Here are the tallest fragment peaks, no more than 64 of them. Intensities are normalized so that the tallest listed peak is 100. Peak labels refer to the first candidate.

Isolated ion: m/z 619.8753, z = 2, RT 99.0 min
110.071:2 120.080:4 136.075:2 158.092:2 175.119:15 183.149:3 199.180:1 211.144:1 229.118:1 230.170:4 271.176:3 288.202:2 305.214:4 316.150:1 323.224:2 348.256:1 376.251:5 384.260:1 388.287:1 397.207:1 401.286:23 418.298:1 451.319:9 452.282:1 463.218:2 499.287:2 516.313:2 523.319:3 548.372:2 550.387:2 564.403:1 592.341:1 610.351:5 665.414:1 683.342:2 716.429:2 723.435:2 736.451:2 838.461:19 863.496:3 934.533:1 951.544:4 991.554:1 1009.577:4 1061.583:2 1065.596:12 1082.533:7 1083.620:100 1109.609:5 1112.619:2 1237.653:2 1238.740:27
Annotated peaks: 175.119 (y_1); 288.202 (y_2); 401.286 (y_3); 516.313 (y_4); 716.429 (y_6); 863.496 (y_7); 376.251 (b_1); 523.319 (b_2); 610.351 (b_3); 723.435 (b_4); 838.461 (b_5); 951.544 (b_6); 158.092 (y_1-NH3); 271.176 (y_2-NH3); 384.260 (y_3-NH3); 499.287 (y_4-NH3); 592.341 (b_3-H2O); 348.256 (a_1); 1238.740 (parent); 316.150 (internal SID); 463.218 (internal FSID); 120.080 (immonium F); 305.214 (intact tag)
Best hit: [+304.2071]-AFSIDIIR
Assignment confidence: 99%
Monoisotopic mass: 1237.7355 Da; Error: +0.4 ppm; Explained intensity: 43%; Bond coverage: 7 of 7; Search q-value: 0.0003; Protein match: Microtubule-actin cross-linking factor 1, isoforms 6/7 (Macf1, Q69ZZ9); Precursor neutral mass: 1237.736 Da; Order taken from the database: none

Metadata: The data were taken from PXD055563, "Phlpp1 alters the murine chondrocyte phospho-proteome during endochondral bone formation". The sample was obtained from Mus musculus. Recorded for this sample: material: chondrocytes; extract: total protein (unenriched); fraction: 01. Digestion was done with trypsin. Spectra were acquired on Orbitrap Fusion Lumos.